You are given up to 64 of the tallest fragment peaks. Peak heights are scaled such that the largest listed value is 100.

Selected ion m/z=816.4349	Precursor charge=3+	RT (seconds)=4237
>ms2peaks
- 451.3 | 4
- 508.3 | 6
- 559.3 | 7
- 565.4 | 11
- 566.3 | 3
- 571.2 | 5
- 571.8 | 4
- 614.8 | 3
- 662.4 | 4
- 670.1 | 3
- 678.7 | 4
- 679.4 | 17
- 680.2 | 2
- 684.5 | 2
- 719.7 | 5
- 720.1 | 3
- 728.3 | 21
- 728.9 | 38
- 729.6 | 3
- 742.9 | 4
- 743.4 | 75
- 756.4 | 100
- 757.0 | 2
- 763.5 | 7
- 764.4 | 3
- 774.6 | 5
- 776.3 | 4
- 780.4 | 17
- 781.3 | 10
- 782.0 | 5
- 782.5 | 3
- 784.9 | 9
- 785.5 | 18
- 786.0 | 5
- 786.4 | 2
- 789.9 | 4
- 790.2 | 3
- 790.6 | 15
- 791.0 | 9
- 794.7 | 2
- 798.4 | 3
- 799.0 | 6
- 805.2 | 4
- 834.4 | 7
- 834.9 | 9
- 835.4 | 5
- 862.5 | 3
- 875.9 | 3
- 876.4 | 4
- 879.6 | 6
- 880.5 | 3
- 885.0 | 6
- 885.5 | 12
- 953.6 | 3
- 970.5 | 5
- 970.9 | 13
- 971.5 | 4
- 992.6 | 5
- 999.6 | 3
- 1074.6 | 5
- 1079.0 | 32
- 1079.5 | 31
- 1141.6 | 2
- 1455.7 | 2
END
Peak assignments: 451.3 is y1 +K(tmtpro); 508.3 is y2 +G; 565.4 is y3 +G; 679.4 is y4 +N; 780.4 is y5 +T; 879.6 is y6 +V; 992.6 is y7 +L; 1141.6 is b8; 614.8 is b9++ +S; 1455.7 is b11 +QV; 728.3 is b11++; 784.9 is b12++ +L; 834.9 is b13++ +V; 885.0 is b14++ +T; 970.5 is b16++ +NG; 662.4 is y4-NH3; 862.5 is y6-NH3; 1074.6 is y8-NH3; 566.3 is y3 isotope; 680.2 is y4 isotope; 781.3 is y5 isotope; 880.5 is y6 isotope
First choice: (tmtpro)-DSGYEVDASQVLVTNGGK(tmtpro)
Reliability: 90%
PTMs: a TMTpro tag on the N-terminus and a TMTpro tag on K18
Calculated monoisotopic mass: 2446.2837 Da
Share of listed intensity explained: 25%
Backbone bonds with an ion: 9 of 17
Species: Streptomyces formicae
Order not fixed by the main ion series: D1-A8, Q10-V11

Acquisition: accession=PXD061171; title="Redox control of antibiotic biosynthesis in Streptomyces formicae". The sample analysed here came from Streptomyces formicae. The protease used was trypsin. MS/MS on Orbitrap Eclipse, fragmentation by CID. Fragment m/z values are accurate only to about 0.5.